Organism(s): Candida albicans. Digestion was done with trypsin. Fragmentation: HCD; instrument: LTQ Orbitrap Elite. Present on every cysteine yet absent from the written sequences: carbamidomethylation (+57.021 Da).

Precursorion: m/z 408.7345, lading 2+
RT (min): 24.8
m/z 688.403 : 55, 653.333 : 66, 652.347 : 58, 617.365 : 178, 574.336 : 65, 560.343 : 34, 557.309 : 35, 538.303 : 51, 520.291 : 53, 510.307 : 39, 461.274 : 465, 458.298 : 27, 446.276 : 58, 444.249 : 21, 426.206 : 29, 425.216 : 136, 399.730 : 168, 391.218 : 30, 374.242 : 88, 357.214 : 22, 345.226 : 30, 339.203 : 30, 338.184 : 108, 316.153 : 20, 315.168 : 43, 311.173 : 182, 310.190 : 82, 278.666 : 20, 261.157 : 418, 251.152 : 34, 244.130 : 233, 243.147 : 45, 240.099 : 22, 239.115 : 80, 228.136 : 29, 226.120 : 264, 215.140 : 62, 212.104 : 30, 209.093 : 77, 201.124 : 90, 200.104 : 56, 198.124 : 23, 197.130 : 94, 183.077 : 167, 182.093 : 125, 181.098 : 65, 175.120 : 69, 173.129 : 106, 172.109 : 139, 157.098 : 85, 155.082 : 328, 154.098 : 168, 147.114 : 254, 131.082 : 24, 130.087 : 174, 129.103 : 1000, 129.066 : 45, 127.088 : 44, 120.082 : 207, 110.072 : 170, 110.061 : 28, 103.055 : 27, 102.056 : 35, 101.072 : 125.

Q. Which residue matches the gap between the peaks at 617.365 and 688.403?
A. The distance between the peaks is 71.038, which fits the residue mass of alanine (A), 71.037.

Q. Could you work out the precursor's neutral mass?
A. Multiplying (m/z − 1.00728) by 2 gives a neutral mass of 815.454 Da.

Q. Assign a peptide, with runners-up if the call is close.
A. QAGVSLNK
Certainty: 0.99
Also possible: nothing close

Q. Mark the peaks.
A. 101.072: a1 | 129.066: internal AG | 129.103: y1-H2O | 130.087: y1-NH3 | 147.114: y1 | 157.098: internal GV | 172.109: a2 | 173.129: internal SL-CO | 182.093: b2-H2O | 183.077: b2-NH3 | 200.104: b2 | 201.124: internal SL | 228.136: internal LN | 239.115: b3-H2O | 240.099: b3-NH3 | 243.147: y2-H2O | 244.130: y2-NH3 | 261.157: y2 | 315.168: internal SLN | 338.184: b4-H2O | 357.214: y3-NH3 | 374.242: y3 | 399.730: prec-H2O++ | 425.216: b5-H2O | 444.249: y4-NH3 | 461.274: y4 | 538.303: b6-H2O | 560.343: y5 | 617.365: y6 | 652.347: b7-H2O | 653.333: b7-NH3 | 688.403: y7

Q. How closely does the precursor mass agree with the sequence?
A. Theoretical m/z = 408.7323, thus error = +5.3 ppm.

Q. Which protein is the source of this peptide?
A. Uncharacterized protein (CAALFM_C603130WA, A0A1D8PQ38), residues 6 to 13.